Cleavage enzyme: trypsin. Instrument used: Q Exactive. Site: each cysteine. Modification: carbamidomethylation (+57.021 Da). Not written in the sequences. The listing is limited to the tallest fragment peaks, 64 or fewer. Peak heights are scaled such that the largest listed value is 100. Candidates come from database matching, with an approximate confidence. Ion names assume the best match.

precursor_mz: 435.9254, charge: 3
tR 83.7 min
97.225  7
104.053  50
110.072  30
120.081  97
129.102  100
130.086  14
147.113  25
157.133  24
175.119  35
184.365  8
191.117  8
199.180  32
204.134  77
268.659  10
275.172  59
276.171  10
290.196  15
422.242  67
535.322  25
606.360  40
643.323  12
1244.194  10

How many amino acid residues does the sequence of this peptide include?
A total of 12 residues.

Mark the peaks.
{"147.113": "y1", "204.134": "y2", "275.172": "y3", "422.242": "y4", "535.322": "y5", "606.360": "y6", "129.102": "y1-18", "130.086": "y1-17", "199.180": "a2", "104.053": "imm(M)", "120.081": "imm(F)"}

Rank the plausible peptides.
LLKDVMAIFAGK, very strong

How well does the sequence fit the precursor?
With a calculated m/z of 435.9248, the error comes to +1.3 ppm.

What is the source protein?
fructose-bisphosphate aldolase (MXAN_3743, Q1D5Z8), residues 312 to 323.

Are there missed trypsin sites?
Missed sites: 1, after K3.